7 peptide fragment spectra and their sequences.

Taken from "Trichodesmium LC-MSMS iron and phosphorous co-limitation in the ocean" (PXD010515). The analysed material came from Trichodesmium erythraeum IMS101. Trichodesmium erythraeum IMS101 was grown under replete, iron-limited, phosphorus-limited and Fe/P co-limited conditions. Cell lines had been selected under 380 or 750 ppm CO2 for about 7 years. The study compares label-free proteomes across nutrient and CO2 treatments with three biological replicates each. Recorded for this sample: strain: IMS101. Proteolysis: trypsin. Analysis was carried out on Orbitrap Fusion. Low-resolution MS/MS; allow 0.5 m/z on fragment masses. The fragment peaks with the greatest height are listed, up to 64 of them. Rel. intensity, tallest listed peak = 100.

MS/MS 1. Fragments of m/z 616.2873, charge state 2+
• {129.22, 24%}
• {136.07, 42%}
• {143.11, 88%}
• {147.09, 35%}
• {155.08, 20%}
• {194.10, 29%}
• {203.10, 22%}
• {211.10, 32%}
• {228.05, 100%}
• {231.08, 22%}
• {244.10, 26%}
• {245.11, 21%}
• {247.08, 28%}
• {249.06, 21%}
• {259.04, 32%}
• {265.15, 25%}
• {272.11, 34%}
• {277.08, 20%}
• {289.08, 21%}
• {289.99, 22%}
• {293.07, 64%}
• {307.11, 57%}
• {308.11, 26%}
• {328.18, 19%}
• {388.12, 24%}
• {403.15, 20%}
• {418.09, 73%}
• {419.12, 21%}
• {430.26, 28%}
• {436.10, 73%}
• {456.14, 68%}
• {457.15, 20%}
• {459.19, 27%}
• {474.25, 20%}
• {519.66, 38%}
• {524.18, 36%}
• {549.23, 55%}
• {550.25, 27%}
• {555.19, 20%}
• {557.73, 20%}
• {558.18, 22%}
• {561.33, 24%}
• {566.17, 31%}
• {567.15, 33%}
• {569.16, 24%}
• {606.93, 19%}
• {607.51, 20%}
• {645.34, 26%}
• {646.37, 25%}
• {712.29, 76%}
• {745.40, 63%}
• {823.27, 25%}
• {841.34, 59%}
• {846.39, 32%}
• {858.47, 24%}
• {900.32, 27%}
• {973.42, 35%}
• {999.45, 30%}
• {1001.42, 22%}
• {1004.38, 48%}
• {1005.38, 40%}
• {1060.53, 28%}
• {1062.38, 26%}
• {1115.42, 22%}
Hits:
1. VQYEYIEC[Carbamidomethyl]K, 99%
Protein's organism: Trichodesmium erythraeum
Observed mass: 1230.560 Da
Residues whose order the peaks leave open: V1-Q2
Annotated peaks:
  228.05 b(2)
  712.29 y(5)
  436.10 y(3)
  841.34 y(6)
  307.11 y(2)
  549.23 y(4)
  1004.38 y(7)
  136.07 immonium Y
  147.09 y(1)
  211.10 b(2)-NH3
  289.99 y(2)-NH3
  1115.42 y(8)-NH3
  289.08 y(2)-H2O
  607.51 precursor-H2O++

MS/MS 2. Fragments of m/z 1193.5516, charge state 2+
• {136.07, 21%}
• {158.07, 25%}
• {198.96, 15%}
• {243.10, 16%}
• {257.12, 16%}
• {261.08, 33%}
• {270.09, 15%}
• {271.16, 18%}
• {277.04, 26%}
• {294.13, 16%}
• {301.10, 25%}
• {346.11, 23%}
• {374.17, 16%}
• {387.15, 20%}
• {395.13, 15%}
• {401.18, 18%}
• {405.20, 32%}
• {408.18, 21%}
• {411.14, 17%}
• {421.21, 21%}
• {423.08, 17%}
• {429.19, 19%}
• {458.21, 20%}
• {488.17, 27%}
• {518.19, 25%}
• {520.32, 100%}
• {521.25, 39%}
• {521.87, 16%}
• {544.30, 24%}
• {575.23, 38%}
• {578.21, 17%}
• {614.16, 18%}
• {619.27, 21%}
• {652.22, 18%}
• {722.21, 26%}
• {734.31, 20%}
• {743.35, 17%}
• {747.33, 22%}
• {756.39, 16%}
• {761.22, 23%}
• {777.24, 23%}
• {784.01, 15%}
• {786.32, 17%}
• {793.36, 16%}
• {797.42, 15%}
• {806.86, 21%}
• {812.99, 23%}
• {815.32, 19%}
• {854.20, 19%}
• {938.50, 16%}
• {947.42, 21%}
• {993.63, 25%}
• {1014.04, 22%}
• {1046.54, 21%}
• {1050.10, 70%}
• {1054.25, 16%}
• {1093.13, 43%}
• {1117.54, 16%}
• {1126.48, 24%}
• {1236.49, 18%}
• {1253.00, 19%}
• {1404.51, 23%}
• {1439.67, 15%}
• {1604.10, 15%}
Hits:
1. M[Oxidation]EQTLDDISM[Oxidation]GEAQWVPYLK, 90%
Protein's organism: Trichodesmium erythraeum
Observed mass: 2385.089 Da
Residues whose order the peaks leave open: M1-E2, Q3-L5, D7-V16, P17-K20
Annotated peaks:
  520.32 y(4)
  521.25 y(4) isotope
  405.20 b(3) or y(3)-H2O
  488.17 b(4)-H2O
  277.04 b(2)
  619.27 b(5)
  136.07 immonium Y
  387.15 b(3)-H2O
  734.31 b(6)
  1236.49 b(11)-NH3
  243.10 y(2)-NH3

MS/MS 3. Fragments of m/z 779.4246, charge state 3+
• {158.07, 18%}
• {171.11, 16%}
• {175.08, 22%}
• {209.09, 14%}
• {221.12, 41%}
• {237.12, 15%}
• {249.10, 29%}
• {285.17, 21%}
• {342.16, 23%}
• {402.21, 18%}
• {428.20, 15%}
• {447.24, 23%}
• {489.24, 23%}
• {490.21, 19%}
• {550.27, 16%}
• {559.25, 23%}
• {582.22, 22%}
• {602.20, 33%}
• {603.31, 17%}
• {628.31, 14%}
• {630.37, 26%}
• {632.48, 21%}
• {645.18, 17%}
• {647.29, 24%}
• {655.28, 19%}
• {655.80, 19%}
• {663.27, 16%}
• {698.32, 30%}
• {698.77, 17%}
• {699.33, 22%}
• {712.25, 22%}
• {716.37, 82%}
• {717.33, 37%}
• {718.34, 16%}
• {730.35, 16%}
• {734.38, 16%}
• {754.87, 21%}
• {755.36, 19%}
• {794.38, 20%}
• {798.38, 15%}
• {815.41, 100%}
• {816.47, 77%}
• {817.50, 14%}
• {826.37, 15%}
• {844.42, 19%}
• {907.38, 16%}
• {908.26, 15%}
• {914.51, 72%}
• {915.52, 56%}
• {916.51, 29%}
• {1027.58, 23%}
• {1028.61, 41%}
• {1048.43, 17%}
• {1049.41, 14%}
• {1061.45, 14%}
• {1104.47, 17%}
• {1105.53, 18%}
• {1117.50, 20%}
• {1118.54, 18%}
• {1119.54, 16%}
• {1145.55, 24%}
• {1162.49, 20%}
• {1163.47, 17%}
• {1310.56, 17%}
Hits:
1. TFASKPITSDNFLVVNLSGAVR, 99%
Protein's organism: Trichodesmium erythraeum
Observed mass: 2335.252 Da
Residues whose order the peaks leave open: T1-F2, A3-D10, G19-V21
Annotated peaks:
  815.41 y(8)
  716.37 y(7)
  914.51 y(9)
  221.12 a(2)
  717.33 y(7) isotope
  602.20 y(6)
  698.32 y(7)-H2O
  249.10 b(2)
  489.24 y(5)
  1027.58 y(10)
  582.22 b(11)++
  175.08 y(1)
  1162.49 b(11)
  655.80 b(12)++
  402.21 y(4)
  158.07 y(1)-NH3
  1163.47 b(11) isotope
  603.31 y(6) isotope
  1048.43 b(10)
  645.18 y(12)++
  798.38 y(8)-NH3

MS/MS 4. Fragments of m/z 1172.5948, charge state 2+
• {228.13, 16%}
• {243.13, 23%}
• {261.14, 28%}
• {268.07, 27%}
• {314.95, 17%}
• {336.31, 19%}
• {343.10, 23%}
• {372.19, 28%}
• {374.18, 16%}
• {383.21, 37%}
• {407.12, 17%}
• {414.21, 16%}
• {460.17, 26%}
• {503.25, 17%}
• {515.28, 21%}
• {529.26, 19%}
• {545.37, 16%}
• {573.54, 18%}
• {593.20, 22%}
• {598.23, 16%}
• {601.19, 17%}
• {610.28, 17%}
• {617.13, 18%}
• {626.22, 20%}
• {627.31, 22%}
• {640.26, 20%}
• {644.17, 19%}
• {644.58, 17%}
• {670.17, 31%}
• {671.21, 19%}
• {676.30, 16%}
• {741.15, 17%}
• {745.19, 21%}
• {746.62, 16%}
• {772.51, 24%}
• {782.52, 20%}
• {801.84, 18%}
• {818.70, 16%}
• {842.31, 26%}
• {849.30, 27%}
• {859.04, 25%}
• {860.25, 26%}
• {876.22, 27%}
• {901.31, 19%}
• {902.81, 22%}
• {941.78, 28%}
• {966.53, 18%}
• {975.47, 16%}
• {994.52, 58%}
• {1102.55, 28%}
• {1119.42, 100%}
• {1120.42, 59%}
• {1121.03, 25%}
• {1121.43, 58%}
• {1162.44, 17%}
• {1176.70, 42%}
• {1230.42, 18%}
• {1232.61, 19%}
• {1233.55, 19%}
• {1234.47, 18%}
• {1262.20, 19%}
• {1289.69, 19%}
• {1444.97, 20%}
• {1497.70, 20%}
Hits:
1. LFEPVADNIILPNYGDNSQPK, 90%
Protein's organism: Trichodesmium erythraeum
Observed mass: 2343.175 Da
Residues whose order the peaks leave open: L1-F2, E3-D7, N8-I10, P12-Y14, G15-K21
Annotated peaks:
  1119.42 y(10)
  1120.42 y(10) isotope
  372.19 y(3) or b(3)-H2O
  261.14 b(2)
  1102.55 y(10)-NH3
  772.51 b(7)
  243.13 b(2)-H2O
  745.19 y(7)
  1232.61 y(11)
  617.13 y(11)++

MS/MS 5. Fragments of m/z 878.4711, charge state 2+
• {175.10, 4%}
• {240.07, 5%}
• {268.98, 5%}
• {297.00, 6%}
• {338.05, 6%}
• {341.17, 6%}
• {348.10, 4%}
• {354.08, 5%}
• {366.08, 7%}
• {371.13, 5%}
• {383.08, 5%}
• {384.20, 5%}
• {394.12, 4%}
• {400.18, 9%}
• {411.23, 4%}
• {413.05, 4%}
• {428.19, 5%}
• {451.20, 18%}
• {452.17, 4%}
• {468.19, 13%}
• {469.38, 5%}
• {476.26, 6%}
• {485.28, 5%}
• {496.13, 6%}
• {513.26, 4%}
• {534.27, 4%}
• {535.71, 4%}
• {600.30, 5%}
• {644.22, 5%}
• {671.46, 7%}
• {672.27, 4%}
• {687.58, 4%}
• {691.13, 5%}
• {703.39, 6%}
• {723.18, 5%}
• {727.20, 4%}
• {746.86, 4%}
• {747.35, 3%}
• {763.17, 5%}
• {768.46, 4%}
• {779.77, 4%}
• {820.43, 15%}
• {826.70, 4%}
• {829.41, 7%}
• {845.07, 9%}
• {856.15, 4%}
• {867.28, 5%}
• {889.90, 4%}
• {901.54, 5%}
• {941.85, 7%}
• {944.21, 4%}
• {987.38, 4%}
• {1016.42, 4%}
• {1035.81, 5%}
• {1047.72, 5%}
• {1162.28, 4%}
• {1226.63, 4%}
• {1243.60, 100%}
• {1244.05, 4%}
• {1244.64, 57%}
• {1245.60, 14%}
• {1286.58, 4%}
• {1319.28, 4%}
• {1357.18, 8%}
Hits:
1. NGGNGIPSSGVIQVSTIR, 90%
Protein's organism: Trichodesmium erythraeum
Observed mass: 1754.928 Da
Residues whose order the peaks leave open: N1-G5, P7-I12, Q13-V14, S15-I17
Annotated peaks:
  1243.60 y(12)
  400.18 b(5)
  703.39 y(6)
  476.26 y(4)
  496.13 b(6)-NH3
  371.13 y(3)-H2O
  383.08 b(5)-NH3
  485.28 a(6)
  175.10 y(1)
  1226.63 y(12)-NH3
  513.26 b(6)

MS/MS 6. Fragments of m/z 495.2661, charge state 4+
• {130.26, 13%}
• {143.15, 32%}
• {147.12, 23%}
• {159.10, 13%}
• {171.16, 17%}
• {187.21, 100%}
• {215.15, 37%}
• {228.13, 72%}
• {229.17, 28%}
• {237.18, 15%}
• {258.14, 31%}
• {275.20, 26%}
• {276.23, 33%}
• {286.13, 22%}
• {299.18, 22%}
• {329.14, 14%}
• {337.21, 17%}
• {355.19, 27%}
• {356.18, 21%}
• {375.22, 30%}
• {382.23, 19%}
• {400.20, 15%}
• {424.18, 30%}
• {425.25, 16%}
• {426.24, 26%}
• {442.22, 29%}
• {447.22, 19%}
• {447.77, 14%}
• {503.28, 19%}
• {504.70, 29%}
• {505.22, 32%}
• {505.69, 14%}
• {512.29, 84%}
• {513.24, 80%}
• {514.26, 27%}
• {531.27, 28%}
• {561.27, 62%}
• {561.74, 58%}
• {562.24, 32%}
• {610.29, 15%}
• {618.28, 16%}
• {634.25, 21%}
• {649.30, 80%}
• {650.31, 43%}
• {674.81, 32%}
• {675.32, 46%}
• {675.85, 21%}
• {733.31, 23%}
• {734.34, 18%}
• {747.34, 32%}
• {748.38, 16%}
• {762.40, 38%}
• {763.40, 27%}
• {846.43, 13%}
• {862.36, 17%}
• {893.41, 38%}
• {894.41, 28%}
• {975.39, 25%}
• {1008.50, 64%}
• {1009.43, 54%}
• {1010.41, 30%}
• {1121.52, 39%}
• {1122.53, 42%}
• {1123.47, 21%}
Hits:
1. TLASSAVGGILDMIHHVEK, 99%
Protein's organism: Trichodesmium erythraeum
Observed mass: 1977.035 Da
Residues whose order the peaks leave open: T1-L2, S4-A6
Annotated peaks:
  187.21 a(2) or b(4)++
  512.29 y(4)
  649.30 y(5)
  1008.50 y(8)
  561.27 y(9)++
  675.32 y(12)++
  650.31 y(5) isotope
  1121.52 y(9)
  893.41 y(7)
  762.40 y(6)
  215.15 b(2)
  276.23 y(2)
  258.14 a(3)
  375.22 y(3)
  504.70 y(8)++
  442.22 b(5)-H2O
  531.27 b(6)
  894.41 y(7) isotope
  355.19 b(4)-H2O
  147.12 y(1)
  286.13 b(3)
  503.28 a(6)
  447.22 y(7)++
  618.28 y(10)++

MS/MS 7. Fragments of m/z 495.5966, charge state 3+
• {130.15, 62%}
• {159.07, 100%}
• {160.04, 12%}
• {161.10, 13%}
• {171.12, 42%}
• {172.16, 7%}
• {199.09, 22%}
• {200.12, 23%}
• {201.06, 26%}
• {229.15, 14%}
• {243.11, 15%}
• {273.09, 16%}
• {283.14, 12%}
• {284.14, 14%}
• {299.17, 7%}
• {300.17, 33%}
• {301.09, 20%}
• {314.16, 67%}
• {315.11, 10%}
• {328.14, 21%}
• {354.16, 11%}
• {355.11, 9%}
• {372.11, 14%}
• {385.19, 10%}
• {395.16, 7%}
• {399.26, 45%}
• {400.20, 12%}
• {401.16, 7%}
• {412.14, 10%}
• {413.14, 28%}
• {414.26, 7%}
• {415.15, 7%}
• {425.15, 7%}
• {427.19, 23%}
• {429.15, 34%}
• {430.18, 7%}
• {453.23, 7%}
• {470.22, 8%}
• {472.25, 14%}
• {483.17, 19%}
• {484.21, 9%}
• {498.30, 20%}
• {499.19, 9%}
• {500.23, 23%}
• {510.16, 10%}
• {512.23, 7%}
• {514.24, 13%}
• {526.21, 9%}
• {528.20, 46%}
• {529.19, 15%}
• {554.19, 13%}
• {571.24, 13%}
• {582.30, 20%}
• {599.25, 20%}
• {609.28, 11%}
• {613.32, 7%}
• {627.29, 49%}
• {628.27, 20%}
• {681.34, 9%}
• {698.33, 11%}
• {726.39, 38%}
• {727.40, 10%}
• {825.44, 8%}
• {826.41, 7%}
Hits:
1. VVDLAEVVAQNWAA, 99%
Protein's organism: Trichodesmium erythraeum
Observed mass: 1483.768 Da
Residues whose order the peaks leave open: A9-W12
Annotated peaks:
  159.07 immonium W
  314.16 b(3)
  627.29 b(6)
  399.26 a(4)
  171.12 a(2)
  726.39 b(7)
  413.14 b(8)++
  427.19 b(4)
  199.09 b(2)
  628.27 b(6) isotope
  498.30 b(5)
  161.10 y(2)
  571.24 y(5)-H2O
  698.33 b(13)++
  609.28 b(6)-H2O
  727.40 b(7) isotope
  499.19 b(5) isotope
  825.44 b(8)